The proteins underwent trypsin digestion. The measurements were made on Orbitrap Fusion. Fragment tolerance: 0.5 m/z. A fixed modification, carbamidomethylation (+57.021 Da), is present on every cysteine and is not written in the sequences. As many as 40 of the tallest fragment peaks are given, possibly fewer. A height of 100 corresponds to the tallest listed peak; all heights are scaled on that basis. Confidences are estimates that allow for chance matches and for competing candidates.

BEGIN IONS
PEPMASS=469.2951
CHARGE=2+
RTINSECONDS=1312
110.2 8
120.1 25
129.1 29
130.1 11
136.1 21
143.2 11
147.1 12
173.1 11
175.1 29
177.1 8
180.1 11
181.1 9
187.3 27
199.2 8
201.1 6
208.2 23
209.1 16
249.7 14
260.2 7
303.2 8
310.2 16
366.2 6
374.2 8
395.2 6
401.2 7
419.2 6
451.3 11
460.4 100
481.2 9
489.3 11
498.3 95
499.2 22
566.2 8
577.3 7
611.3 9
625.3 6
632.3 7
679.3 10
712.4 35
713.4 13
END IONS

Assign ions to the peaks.
precursor-H2O++ = 460.4, y4 = 498.3, y6 = 712.4, y1 = 175.1, b2-H2O = 208.2, y4 13C = 499.2, b3-NH3 = 310.2, y4++ = 249.7, y6 13C = 713.4, y5 = 611.3, y4-NH3 = 481.2, b6-H2O = 632.3, y3 = 401.2

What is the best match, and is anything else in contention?
QPTLPLIR (99%)

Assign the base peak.
m/z 460.4 is identified as precursor-H2O++, representing the whole peptide after loss of water.

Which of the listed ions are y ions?
y1, y3, y4, y5 and y6.

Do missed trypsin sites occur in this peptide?
Zero missed sites.

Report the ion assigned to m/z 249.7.
That peak, m/z 249.7, is y4++: the last 4 residues (PLIR), charge 2+.